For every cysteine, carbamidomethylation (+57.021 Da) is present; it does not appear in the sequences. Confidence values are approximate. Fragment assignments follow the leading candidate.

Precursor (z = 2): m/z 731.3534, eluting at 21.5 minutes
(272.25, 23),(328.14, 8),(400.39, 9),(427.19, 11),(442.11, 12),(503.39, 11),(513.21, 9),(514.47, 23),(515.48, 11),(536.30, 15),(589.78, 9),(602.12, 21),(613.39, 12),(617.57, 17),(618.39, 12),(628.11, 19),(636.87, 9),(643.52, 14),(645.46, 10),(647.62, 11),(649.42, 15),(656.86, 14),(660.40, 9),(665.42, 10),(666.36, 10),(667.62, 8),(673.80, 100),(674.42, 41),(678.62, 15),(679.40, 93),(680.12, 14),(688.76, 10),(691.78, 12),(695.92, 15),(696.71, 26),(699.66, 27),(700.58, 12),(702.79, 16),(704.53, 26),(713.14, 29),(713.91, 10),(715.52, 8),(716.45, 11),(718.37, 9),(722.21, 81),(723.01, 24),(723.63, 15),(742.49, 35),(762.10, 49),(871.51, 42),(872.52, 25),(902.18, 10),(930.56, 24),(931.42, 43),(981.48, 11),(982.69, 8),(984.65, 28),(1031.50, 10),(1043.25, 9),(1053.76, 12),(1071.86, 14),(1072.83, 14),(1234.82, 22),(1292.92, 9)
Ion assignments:
  272.25 y(2) +PR
  400.39 y(3) +K
  514.47 y(4) +N
  613.39 y(5) +V
  742.49 y(6) +E
  871.51 y(7) +E
  984.65 y(8) +L
  602.12 y(10)(2+) +MS
  645.46 y(11)(2+) +S
  673.80 y(12)(2+) +G
  722.21 prec-H2O(2+)
  872.52 y(7) iso1
Peptide candidates:
1) DGSMSLEEVNKPR | 99%
Formula: C59H100N18O23S
Calculated mass: 1460.6929 Da
Mass error: -0.5 ppm
Share of listed intensity explained: 32%
Measured neutral mass: 1460.692 Da
Order taken from the database: M4-S5, P12-R13

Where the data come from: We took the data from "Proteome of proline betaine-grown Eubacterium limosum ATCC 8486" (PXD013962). Organism(s): Eubacterium limosum. The sample: strain: ATCC 8486; material: cells; medium: defined medium with 50 mM proline betaine; treatment: growth substrate proline betaine. The protein sample was treated with trypsin for digestion. Analysis was carried out on Orbitrap Fusion. Fragment masses are of low resolution, good to about 0.5 m/z.